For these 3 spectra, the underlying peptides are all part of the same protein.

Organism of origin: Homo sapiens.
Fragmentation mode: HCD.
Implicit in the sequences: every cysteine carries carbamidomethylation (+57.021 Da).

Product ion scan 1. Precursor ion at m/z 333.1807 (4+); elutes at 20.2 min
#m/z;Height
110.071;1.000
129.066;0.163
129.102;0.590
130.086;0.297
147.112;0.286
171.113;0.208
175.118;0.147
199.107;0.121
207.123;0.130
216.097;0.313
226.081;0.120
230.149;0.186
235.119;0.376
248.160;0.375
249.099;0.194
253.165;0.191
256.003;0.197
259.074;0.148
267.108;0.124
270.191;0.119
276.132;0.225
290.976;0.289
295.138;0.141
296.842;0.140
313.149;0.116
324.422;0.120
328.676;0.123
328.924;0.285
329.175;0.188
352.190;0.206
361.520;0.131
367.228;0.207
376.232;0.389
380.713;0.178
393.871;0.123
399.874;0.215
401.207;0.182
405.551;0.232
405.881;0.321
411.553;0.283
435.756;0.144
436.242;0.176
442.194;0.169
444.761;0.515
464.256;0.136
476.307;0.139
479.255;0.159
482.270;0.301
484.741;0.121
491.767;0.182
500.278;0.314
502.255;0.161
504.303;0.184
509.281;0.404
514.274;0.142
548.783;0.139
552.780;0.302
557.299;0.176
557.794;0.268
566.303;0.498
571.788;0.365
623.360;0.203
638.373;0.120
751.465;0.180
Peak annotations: 147.112 [y1+], 248.160 [y2+], 482.270 [y4+], 638.373 [y5+], 376.232 [y6++], 444.761 [y7++], 296.842 [y7+++], 509.281 [y8++], 566.303 [y9++], 411.553 [y10+++], 199.107 [b2+], 313.149 [b3+], 442.194 [b4+], 361.520 [b9+++], 129.102 [y1-H2O+], 130.086 [y1-NH3+], 230.149 [y2-H2O+], 464.256 [y4-H2O+], 367.228 [y6-H2O++], 435.756 [y7-H2O++], 500.278 [y8-H2O++], 557.299 [y9-H2O++], 557.794 [y9-NH3++], 295.138 [b3-H2O+], 171.113 [a2+], 328.676 [prec-H2O++++], 328.924 [prec-NH3++++], 207.123 [int. PH-CO], 216.097 [int. TN], 235.119 [int. PH], 249.099 [int. EH-H2O], 267.108 [int. EH], 270.191 [int. LR], 504.303 [int. HLRP], 110.071 [imm. H], 329.175 [prec-NH3++++ isotope]
Plausible peptides:
1. PTNEHLRPHTK - 99%

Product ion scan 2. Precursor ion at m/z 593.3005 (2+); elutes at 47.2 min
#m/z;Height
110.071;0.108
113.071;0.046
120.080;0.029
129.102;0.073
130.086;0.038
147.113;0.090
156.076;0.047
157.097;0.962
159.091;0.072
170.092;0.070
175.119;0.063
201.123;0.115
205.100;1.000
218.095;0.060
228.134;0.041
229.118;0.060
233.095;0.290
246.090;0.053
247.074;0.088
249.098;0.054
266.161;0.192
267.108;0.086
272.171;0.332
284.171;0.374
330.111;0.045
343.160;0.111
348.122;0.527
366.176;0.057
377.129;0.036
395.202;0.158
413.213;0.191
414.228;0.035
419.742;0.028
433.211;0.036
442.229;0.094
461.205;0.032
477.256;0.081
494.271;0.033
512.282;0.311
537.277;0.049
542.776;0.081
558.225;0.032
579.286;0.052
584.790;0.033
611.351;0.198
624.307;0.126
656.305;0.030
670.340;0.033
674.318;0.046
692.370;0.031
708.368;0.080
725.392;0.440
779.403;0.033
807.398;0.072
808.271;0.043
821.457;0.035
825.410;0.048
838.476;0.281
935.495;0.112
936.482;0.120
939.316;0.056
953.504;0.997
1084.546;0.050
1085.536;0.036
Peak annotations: 147.113 [y1+], 284.171 [y2+], 413.213 [y3+], 512.282 [y4+], 611.351 [y5+], 725.392 [y6+], 838.476 [y7+], 419.742 [y7++], 953.504 [y8+], 477.256 [y8++], 1084.546 [y9+], 542.776 [y9++], 233.095 [b2+], 348.122 [b3+], 461.205 [b4+], 674.318 [b6+], 129.102 [y1-H2O+], 130.086 [y1-NH3+], 266.161 [y2-H2O+], 395.202 [y3-H2O+], 494.271 [y4-H2O+], 708.368 [y6-NH3+], 821.457 [y7-NH3+], 935.495 [y8-H2O+], 936.482 [y8-NH3+], 330.111 [b3-H2O+], 558.225 [b5-NH3+], 656.305 [b6-H2O+], 205.100 [a2+], 433.211 [a4+], 584.790 [prec-NH3++], 201.123 [int. DL-CO], 228.134 [int. LN], 229.118 [int. DL], 247.074 [int. MD], 249.098 [int. EH-H2O], 267.108 [int. EH], 343.160 [int. DLN], 366.176 [int. VEH], 442.229 [int. DLNV], 110.071 [imm. H]
Plausible peptides:
1. TMDLNVVEHK - 99%

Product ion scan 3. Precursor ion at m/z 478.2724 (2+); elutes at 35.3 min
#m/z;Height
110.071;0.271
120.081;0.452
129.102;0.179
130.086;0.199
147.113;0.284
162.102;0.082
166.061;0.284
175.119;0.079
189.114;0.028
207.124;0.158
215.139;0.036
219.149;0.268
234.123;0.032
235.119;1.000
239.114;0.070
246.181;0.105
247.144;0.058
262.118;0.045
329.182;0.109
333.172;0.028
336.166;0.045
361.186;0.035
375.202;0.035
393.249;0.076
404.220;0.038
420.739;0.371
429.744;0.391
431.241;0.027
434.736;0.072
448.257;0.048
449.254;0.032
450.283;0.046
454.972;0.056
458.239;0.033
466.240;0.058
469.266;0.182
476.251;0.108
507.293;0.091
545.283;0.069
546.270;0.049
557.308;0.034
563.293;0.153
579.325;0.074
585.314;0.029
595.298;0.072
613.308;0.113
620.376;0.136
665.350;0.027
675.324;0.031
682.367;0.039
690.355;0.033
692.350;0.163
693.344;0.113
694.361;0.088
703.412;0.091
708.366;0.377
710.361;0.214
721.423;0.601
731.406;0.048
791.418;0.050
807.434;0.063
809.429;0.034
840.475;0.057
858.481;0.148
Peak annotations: 147.113 [y1+], 246.181 [y2+], 393.249 [y3+], 507.293 [y4+], 620.376 [y5+], 721.423 [y6+], 858.481 [y7+], 429.744 [y7++], 235.119 [b2+], 336.166 [b3+], 449.254 [b4+], 563.293 [b5+], 710.361 [b6+], 809.429 [b7+], 129.102 [y1-H2O+], 130.086 [y1-NH3+], 703.412 [y6-H2O+], 840.475 [y7-H2O+], 420.739 [y7-H2O++], 431.241 [b4-H2O+], 545.283 [b5-H2O+], 546.270 [b5-NH3+], 692.350 [b6-H2O+], 791.418 [b7-H2O+], 207.124 [a2+], 682.367 [a6+], 469.266 [prec-H2O++], 215.139 [int. TL], 219.149 [int. FV-CO], 234.123 [int. NF-CO], 239.114 [int. HT], 247.144 [int. FV], 262.118 [int. NF], 329.182 [int. TLN], 361.186 [int. NFV], 375.202 [int. LNF], 466.240 [int. HTLN], 476.251 [int. TLNF], 110.071 [imm. H], 120.081 [imm. F]
Plausible peptides:
1. PHTLNFVK - 99%

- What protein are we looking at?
  Transformation/transcription domain-associated protein (TRRAP, Q9Y4A5).